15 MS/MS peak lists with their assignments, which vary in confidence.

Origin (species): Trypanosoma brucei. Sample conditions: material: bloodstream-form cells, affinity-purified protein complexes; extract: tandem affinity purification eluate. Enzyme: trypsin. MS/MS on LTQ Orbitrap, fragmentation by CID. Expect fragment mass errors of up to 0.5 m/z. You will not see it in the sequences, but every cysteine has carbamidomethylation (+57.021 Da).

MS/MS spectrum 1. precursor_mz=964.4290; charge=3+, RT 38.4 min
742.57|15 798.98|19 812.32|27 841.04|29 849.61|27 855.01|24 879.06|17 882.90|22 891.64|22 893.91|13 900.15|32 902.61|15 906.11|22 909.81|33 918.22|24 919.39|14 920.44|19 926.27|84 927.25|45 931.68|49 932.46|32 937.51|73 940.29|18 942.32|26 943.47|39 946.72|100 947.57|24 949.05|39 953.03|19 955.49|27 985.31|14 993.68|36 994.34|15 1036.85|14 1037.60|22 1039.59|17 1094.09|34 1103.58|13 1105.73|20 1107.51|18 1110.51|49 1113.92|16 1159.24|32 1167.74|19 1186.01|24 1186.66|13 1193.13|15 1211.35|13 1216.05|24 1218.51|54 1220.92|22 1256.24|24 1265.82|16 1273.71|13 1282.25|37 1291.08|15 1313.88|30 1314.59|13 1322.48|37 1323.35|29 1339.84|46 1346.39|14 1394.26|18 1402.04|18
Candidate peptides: {"VNDQTM[Oxidation]NSAPHPSSLADALNM[Oxidation]GSSADTK": "very strong, 99%"}
Interpreted peaks: 812.32 [y8], 841.04 [y17(2+)], 891.64 [b17(2+)], 909.81 [y18(2+)], 926.27 [y9], 927.25 [y9 13C], 931.68 [y27(3+)], 993.68 [y20(2+)], 1039.59 [y10], 1094.09 [y22(2+)], 1110.51 [y11], 1113.92 [b21(2+)], 1167.74 [y23(2+)], 1186.01 [b23(2+)], 1211.35 [b11], 1218.51 [y24(2+)], 1282.25 [y25(2+)], 1322.48 [b26(2+)], 1339.84 [y26(2+)]

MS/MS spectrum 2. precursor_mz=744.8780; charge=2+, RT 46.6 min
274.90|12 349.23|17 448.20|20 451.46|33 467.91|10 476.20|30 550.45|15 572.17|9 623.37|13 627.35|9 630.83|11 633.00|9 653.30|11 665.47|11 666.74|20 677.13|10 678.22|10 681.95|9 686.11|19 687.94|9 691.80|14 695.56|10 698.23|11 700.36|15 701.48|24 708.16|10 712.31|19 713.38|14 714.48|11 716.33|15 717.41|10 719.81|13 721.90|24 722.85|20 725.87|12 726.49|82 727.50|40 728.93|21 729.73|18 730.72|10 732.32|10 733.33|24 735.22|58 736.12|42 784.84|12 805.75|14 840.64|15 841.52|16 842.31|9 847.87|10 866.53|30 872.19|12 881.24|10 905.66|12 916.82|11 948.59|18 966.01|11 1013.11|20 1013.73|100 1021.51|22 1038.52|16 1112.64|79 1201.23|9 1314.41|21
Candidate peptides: {"GVGYVFNSDVYIR": "very strong, 99%"}
Interpreted peaks: 349.23 [a4], 448.20 [a5], 451.46 [y3], 476.20 [b5], 550.45 [y4], 623.37 [b6], 665.47 [y5], 866.53 [y7], 1013.73 [y8], 1021.51 [b10-NH3], 1038.52 [b10], 1112.64 [y9]

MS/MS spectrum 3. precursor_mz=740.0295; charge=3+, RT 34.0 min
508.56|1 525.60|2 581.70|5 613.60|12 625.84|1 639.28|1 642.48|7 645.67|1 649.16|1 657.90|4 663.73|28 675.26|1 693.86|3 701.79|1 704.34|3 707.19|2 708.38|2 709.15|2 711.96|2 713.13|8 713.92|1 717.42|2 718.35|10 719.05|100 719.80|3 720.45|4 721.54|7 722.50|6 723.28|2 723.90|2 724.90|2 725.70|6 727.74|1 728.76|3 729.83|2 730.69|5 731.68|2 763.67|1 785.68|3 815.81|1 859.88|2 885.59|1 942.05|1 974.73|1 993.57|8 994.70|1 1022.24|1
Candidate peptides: {"TEFRDKTDYIM[Oxidation]YNPRPR": "strong, 90%"}
Interpreted peaks: 613.60 [y9(2+)], 663.73 [y15(3+)], 721.54 [y11(2+)], 785.68 [y12(2+)], 993.57 [b8], 994.70 [b8 13C]

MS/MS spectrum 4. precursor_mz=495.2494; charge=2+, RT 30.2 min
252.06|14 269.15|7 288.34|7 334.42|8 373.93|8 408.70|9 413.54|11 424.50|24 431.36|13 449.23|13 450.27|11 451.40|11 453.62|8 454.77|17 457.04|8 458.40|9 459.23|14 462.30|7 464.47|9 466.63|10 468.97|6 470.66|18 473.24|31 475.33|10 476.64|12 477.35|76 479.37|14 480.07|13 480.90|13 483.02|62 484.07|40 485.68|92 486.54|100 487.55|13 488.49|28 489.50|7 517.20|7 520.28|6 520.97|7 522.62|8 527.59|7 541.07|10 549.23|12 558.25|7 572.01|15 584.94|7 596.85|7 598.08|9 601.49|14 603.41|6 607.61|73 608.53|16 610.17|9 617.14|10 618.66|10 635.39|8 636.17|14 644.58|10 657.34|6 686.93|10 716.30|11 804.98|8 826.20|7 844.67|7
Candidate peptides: {"SSTLPDDVR": "strong, 90%"}
Interpreted peaks: 486.54 [precursor-H2O(2+)], 601.49 [y5 or b6], 716.30 [b7]

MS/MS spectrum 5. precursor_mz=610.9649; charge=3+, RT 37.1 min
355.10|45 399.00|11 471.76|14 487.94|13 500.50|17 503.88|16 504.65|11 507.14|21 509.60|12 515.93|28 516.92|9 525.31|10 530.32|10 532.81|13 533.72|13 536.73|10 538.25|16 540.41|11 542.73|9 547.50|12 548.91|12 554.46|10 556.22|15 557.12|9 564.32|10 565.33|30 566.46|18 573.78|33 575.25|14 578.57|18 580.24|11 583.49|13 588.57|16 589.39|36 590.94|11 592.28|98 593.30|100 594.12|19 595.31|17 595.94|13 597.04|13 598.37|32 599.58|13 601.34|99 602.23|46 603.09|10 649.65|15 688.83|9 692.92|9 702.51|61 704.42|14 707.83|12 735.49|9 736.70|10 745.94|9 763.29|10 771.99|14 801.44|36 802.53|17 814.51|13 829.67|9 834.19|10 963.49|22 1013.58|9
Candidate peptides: {"QKPCSDENAVWVNVGK": "strong, 90%"}
Interpreted peaks: 515.93 [b9(2+)], 565.33 [b10(2+)], 601.34 [b5], 602.23 [b5 13C], 702.51 [y6], 707.83 [b12(2+)], 801.44 [y7], 802.53 [y7 13C], 814.51 [b14(2+)]

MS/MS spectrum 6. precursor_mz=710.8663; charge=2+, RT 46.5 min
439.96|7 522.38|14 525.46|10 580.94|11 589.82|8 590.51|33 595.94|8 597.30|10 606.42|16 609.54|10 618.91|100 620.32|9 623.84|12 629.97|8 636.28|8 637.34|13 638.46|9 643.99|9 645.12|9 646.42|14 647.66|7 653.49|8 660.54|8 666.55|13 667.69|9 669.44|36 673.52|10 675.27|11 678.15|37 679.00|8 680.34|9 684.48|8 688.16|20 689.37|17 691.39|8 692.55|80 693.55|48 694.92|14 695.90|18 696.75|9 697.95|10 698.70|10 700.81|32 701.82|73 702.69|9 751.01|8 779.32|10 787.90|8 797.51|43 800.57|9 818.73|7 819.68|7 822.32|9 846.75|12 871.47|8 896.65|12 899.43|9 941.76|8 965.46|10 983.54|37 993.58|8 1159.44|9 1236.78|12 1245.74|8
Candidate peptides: {"ALGPVSVQFMESR": "very strong, 99%"}
Interpreted peaks: 439.96 [y7-H2O(2+)], 522.38 [y4], 525.46 [b6], 590.51 [y10(2+)], 606.42 [b7-H2O], 618.91 [y11(2+)], 669.44 [y5], 701.82 [precursor-H2O(2+)], 797.51 [y6], 896.65 [y7], 983.54 [y8], 1236.78 [y11]

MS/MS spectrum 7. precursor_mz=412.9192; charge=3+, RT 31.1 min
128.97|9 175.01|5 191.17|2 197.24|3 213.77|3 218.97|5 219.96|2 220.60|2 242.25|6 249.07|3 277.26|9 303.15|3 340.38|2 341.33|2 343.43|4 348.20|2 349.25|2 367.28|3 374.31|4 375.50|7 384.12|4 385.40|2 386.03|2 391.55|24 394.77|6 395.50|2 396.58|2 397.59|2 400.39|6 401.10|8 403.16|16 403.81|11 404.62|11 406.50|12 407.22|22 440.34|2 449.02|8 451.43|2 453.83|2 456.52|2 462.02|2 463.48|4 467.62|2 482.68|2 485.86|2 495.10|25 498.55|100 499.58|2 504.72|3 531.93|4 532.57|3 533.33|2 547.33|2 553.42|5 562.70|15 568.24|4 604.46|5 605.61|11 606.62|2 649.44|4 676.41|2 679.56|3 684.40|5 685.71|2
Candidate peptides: {"IKVDVELHKR": "very strong, 99%"}
Interpreted peaks: 175.01 [y1], 242.25 [b2], 277.26 [y4(2+)], 303.15 [y2], 391.55 [y6(2+)], 407.22 [precursor-H2O(3+)], 440.34 [y3], 498.55 [y8(2+)], 553.42 [y4], 562.70 [y9(2+)], 684.40 [b6]

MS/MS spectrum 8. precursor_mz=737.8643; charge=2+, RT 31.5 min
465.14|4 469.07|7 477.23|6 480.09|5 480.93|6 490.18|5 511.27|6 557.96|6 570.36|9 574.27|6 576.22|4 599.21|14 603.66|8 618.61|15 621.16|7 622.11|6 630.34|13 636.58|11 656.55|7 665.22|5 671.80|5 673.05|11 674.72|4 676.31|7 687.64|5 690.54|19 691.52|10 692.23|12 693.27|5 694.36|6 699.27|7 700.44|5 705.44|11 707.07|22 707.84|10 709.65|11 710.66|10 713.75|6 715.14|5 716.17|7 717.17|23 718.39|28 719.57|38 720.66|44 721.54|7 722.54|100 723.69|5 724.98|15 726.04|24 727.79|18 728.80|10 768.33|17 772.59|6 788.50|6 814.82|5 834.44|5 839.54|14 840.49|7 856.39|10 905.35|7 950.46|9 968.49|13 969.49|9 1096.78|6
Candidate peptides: {"TNYKEAPTPYYK": "very strong, 99%"}
Interpreted peaks: 490.18 [b4-NH3], 570.36 [y4], 630.34 [y10(2+)], 768.33 [y6], 839.54 [y7], 840.49 [y7 13C], 905.35 [b8], 950.46 [y8-H2O], 968.49 [y8], 969.49 [y8 13C]

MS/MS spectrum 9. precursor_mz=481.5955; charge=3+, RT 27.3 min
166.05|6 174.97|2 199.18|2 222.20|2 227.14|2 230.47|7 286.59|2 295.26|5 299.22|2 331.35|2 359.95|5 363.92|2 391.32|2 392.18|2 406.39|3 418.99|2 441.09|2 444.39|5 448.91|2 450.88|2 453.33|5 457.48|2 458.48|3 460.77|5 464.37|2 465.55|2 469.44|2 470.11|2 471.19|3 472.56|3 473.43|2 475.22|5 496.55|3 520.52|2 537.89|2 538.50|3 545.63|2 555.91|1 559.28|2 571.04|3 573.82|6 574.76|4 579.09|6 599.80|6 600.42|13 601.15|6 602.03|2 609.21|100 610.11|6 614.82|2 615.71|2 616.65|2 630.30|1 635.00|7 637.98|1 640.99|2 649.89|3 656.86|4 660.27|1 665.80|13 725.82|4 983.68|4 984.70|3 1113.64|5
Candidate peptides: {"LLAAAREEEERR": "very strong, 99%"}
Interpreted peaks: 199.18 [a2], 227.14 [b2], 537.89 [y8(2+)], 609.21 [y10(2+)], 635.00 [b11(2+)], 665.80 [y11(2+)], 983.68 [b9], 984.70 [b9 13C]

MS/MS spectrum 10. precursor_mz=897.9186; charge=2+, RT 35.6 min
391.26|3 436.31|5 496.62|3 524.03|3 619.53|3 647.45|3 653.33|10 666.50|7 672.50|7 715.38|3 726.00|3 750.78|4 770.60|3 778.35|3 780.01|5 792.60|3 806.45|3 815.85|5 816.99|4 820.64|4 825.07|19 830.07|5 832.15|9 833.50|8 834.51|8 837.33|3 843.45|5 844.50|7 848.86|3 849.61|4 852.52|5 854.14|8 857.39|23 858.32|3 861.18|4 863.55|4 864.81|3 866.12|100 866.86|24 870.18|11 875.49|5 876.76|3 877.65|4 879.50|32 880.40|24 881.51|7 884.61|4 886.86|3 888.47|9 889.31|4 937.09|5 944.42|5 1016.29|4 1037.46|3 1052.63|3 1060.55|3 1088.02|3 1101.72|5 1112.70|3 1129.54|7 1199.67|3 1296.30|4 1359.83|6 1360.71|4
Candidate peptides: {"RNM[Oxidation]NLFSHITECEK": "strong, 90%"}
Interpreted peaks: 436.31 [y3], 666.50 [y5], 792.60 [b6], 825.07 [b13(2+)], 879.50 [b7], 1112.70 [b9-NH3], 1129.54 [b9]

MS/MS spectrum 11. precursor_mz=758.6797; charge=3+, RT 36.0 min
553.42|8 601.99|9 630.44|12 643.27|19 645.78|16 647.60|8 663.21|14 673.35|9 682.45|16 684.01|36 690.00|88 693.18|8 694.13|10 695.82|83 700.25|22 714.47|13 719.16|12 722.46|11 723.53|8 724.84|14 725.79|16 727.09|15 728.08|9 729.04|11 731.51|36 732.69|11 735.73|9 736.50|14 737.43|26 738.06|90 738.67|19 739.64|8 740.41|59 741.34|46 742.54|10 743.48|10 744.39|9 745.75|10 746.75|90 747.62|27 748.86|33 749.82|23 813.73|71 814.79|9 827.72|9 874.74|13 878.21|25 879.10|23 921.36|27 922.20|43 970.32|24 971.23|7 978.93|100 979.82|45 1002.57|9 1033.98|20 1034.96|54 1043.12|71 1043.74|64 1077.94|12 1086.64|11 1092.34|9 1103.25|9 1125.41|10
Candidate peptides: unknown

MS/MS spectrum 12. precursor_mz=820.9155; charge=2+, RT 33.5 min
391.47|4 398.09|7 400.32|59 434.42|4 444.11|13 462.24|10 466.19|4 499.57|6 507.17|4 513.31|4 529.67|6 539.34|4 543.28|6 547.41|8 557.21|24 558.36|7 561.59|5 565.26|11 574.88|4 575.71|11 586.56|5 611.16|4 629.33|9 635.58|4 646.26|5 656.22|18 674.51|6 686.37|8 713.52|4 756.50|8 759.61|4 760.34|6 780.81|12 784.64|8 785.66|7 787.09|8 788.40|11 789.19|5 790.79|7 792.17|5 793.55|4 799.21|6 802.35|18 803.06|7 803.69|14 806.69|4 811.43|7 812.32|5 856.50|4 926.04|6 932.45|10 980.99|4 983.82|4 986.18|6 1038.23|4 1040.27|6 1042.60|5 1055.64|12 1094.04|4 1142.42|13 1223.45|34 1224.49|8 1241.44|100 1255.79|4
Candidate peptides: {"VVEAAQDENVSVPQR": "very weak, 30%", "anything else": "moderate, 70%"}
Interpreted peaks: 400.32 [y3 or y7(2+)], 1055.64 [b10], 1142.42 [b11], 1223.45 [b12-H2O], 1241.44 [b12]

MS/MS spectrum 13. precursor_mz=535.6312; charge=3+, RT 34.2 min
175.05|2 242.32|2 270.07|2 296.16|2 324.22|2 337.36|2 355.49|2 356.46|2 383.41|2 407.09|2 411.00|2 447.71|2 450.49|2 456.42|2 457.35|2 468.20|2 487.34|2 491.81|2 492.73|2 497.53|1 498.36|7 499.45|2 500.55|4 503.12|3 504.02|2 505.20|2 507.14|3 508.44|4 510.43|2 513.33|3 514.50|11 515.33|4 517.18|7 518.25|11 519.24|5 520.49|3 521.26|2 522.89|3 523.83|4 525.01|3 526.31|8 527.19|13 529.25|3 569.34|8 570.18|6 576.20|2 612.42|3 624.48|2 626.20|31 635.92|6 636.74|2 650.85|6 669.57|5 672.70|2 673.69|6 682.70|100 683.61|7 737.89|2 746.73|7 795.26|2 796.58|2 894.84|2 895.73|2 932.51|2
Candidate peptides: {"IKILTSENDM[Oxidation]LRR": "very strong, 98%"}
Interpreted peaks: 175.05 [y1], 242.32 [b2], 518.25 [y8(2+)], 626.20 [y10(2+)], 682.70 [y11(2+)]

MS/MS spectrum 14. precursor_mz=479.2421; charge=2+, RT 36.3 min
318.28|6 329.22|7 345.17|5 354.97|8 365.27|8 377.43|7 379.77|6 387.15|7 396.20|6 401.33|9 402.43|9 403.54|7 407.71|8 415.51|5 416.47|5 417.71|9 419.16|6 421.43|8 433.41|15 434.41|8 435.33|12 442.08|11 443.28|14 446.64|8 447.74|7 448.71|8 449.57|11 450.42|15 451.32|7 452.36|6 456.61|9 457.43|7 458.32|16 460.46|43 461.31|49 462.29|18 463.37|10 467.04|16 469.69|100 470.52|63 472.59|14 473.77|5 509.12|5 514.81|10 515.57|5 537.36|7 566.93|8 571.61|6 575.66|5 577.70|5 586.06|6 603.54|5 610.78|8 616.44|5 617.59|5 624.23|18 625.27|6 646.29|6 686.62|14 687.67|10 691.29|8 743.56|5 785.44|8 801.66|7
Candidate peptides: not identified

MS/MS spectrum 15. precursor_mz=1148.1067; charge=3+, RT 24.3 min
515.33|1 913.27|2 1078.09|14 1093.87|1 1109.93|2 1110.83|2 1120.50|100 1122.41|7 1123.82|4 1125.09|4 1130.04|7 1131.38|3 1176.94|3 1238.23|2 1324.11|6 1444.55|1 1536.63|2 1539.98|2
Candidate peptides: no confident match